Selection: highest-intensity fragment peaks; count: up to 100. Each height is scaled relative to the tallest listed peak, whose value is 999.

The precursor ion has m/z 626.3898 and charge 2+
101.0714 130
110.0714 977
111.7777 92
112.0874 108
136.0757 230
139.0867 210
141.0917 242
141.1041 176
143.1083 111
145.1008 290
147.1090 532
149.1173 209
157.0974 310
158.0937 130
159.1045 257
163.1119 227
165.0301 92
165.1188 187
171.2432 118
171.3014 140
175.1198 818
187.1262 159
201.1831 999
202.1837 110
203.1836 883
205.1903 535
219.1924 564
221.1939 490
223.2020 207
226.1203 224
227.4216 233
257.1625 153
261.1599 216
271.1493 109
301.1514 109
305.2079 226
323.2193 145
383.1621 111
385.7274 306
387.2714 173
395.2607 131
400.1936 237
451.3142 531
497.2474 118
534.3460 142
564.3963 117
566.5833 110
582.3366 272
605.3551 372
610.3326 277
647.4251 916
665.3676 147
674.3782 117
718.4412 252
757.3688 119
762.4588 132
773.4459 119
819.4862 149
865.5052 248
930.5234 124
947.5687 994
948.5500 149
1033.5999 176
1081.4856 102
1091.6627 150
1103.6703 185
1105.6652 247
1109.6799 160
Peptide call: [iTRAQ8plex]-KGDIFLVR
Est. probability: 55%
Alternatives: K[iTRAQ8plex]GDIFLVR (35%)
Positional isomers that this scan does not fully resolve.
Measured neutral mass: 1250.765 Da
Fragment annotation (best match): 647.4251 -> y(5), 175.1198 -> y(1), 605.3551 -> b(3), 718.4412 -> b(4), 865.5052 -> b(5), 387.2714 -> y(3), 257.1625 -> y(2)-17, 819.4862 -> y(7), 534.3460 -> y(4), 762.4588 -> y(6), 158.0937 -> y(1)-17, 112.0874 -> R-17 immonium

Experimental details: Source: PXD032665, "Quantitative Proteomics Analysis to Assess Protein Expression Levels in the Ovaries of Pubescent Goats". The material is from Capra hircus. Conditions of this sample: strain: Anhui white goat; material: ovary; itraq mix: prepubertal and pubertal ovaries. The digesting enzyme was trypsin. Acquisition was done on Q Exactive HF.